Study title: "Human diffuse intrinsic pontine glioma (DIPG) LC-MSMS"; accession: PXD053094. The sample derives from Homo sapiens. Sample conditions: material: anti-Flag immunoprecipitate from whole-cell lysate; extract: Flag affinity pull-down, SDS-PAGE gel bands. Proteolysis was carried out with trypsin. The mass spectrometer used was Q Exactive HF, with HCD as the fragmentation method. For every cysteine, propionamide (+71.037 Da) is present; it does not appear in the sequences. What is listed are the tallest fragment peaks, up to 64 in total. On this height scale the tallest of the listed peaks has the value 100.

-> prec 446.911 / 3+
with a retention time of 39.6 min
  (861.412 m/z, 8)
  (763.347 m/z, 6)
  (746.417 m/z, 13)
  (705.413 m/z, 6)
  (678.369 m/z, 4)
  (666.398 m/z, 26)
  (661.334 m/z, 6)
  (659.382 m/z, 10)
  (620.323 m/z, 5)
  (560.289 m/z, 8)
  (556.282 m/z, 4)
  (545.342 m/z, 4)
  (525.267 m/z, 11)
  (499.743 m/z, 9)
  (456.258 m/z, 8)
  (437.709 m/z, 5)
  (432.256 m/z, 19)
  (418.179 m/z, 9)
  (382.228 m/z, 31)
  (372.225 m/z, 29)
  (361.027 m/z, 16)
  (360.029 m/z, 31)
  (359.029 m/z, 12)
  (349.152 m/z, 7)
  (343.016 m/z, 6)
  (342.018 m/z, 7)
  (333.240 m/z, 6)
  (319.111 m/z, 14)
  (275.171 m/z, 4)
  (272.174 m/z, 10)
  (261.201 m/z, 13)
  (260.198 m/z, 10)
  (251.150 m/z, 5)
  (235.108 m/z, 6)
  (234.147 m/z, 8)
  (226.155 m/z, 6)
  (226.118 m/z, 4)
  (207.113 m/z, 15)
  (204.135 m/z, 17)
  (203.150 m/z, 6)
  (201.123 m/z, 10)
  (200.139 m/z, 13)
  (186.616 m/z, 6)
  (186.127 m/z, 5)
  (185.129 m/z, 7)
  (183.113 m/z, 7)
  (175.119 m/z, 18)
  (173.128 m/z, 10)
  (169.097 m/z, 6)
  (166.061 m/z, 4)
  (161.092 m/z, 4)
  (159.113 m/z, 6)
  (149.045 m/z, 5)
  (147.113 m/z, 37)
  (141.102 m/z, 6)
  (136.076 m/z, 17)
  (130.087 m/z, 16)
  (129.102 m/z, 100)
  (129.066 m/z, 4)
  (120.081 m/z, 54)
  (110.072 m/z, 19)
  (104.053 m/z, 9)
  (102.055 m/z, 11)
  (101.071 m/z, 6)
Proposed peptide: VKIHEATGMPAGK [high, 99%]
PTMs: none; Formula: C58H99N17O17S; Bond coverage: 10 of 12; Protein: Splicing factor 3A subunit 1 (SF3A1, Q15459); Neutral mass: 1337.711 Da; Residues whose order the peaks leave open: E5-A6, G8-M9
Labelled peaks: 102.055 (imm. E), 104.053 (imm. M), 110.072 (imm. H), 129.102 (y1-18), 130.087 (y1-17), 147.113 (y1), 186.616 (y4^2), 204.135 (y2), 226.118 (internal-PAG), 275.171 (y3), 372.225 (y4), 499.743 (y10^2), 556.282 (y11^2), 560.289 (y6), 620.323 (y12^2), 661.334 (y7), 861.412 (y9)